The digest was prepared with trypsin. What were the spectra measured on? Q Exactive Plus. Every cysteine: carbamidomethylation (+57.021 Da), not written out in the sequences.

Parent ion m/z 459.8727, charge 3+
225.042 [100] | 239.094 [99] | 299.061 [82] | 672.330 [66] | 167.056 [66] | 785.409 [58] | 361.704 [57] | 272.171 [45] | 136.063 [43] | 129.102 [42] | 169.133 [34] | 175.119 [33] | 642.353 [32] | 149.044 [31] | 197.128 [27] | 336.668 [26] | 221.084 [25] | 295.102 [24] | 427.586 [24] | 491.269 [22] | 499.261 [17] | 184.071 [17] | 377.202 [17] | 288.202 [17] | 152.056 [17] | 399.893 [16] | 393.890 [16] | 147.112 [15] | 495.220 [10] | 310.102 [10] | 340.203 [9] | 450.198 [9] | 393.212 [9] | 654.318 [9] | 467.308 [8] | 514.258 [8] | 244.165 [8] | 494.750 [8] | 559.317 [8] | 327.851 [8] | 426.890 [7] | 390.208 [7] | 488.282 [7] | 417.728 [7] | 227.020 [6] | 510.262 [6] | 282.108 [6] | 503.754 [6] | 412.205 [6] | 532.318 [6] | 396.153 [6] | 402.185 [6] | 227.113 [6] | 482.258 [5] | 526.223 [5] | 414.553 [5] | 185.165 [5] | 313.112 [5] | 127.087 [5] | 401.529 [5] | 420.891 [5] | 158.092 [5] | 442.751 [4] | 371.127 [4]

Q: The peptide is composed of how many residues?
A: Its length is 12 residues.

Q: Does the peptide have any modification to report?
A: Yes, report phosphorylation on S2.

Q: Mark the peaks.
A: y1 (147.112), y3 (377.202), y4 (514.258), y6 (672.330), y6 2+ (336.668), y7 (785.409), y7 2+ (393.212), y8 2+ (442.751), y9 2+ (491.269), y9 3+ (327.851), y1-H2O (129.102), y6-H2O (654.318), y9-H2O 2+ (482.258), b2-H3PO4 (184.071), b4-H3PO4 (396.153), b5-H3PO4 (495.220)

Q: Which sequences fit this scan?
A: NS[Phospho]DPVIGTHTEK
Confidence in the match: 0.99